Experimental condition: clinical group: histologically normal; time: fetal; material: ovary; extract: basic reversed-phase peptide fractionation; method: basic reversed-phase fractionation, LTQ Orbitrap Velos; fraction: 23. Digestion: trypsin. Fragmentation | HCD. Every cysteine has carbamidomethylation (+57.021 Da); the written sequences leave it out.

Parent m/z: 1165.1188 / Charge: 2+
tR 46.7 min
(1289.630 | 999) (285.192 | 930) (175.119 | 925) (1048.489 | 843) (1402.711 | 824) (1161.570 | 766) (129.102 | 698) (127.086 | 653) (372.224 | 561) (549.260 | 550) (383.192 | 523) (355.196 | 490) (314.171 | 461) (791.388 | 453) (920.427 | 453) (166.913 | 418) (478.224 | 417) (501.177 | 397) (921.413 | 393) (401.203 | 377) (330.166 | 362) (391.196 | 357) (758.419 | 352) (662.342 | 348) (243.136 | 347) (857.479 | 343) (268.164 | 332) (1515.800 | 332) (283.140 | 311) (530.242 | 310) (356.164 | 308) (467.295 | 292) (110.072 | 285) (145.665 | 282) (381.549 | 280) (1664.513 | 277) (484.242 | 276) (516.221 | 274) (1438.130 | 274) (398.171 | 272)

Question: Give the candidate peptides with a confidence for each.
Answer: {"(carb)-LKSLEAEILQLQEELASSER": 0.98}

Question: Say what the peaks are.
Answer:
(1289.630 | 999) [y11] (285.192 | 930) [b2] (175.119 | 925) [y1] (1048.489 | 843) [y9] (1402.711 | 824) [y12] (1161.570 | 766) [y10] (129.102 | 698) [a1] (127.086 | 653) [n/a] (372.224 | 561) [b3] (549.260 | 550) [y5] (383.192 | 523) [n/a] (355.196 | 490) [b3-NH3] (314.171 | 461) [internal-LEA] (791.388 | 453) [y7] (920.427 | 453) [y8] (166.913 | 418) [n/a] (478.224 | 417) [y4] (501.177 | 397) [n/a] (921.413 | 393) [n/a] (401.203 | 377) [internal-SLEA] (330.166 | 362) [internal-SLE] (391.196 | 357) [y3] (758.419 | 352) [n/a] (662.342 | 348) [y6] (243.136 | 347) [internal-LE] (857.479 | 343) [n/a] (268.164 | 332) [b2-NH3] (1515.800 | 332) [y13] (283.140 | 311) [n/a] (530.242 | 310) [n/a] (356.164 | 308) [n/a] (467.295 | 292) [b4-H2O] (110.072 | 285) [n/a] (145.665 | 282) [n/a] (381.549 | 280) [n/a] (1664.513 | 277) [n/a] (484.242 | 276) [n/a] (516.221 | 274) [n/a] (1438.130 | 274) [n/a] (398.171 | 272) [n/a]

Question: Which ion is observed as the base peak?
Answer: The m/z 1289.630 peak is y11, meaning the last 11 residues (QLQEELASSER), charge 1+.

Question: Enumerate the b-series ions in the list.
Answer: b2 and b3.

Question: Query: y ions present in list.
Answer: y1, y3, y4, y5, y6, y7, y8, y9, y10, y11, y12 and y13.

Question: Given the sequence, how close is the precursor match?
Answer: m/z (calc) = 1165.1159; error = +2.5 ppm.